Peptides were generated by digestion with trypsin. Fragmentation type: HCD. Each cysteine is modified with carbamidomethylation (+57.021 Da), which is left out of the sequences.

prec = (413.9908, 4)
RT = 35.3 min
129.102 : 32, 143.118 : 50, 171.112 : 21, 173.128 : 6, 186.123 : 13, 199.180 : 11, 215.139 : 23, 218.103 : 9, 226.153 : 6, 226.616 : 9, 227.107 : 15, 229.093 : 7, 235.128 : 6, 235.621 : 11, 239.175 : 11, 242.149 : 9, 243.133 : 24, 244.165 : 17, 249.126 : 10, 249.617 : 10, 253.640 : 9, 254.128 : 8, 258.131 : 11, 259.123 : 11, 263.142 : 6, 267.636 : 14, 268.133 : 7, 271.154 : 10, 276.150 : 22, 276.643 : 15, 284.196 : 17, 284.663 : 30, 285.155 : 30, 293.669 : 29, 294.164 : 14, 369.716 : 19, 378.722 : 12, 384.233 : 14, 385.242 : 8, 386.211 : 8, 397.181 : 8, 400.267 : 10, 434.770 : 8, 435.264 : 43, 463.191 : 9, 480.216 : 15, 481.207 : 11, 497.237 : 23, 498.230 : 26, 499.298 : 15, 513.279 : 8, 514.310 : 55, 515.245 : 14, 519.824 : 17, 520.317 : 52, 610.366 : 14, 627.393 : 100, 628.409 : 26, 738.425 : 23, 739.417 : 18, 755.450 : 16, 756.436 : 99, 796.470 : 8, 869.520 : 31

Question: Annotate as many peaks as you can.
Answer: y1-H2O = 129.102, internal-GL-CO = 143.118, internal-GL = 171.112, b2 = 186.123, internal-IQ[+0.9840]-CO = 215.139, y2-H2O = 226.153, internal-NN = 229.093, internal-IQ[+0.9840] = 243.133, y2 = 244.165, b5-H2O(2+) = 249.126, b5-NH3(2+) = 249.617, b5(2+) = 258.131, internal-NR = 271.154, internal-GLI = 284.196, y6(2+) = 378.722, internal-LNR = 384.233, b4-NH3 = 397.181, y3 = 400.267, y7(2+) = 435.264, b5-NH3 = 498.230, internal-Q[+0.9840]LNR = 513.279, y4 = 514.310, y9(2+) = 520.317, y5-NH3 = 610.366, y5 = 627.393, y6 = 756.436, y7 = 869.520

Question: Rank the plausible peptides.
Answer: GKNNTVGLIQ[+0.9840]LNRPK 0.99

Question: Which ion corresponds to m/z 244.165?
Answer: Identity of m/z 244.165: y2 - the last 2 residues (PK), charge 1+.

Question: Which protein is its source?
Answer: Enoyl-CoA hydratase, mitochondrial (ECHS1, P30084), residues 42 to 56.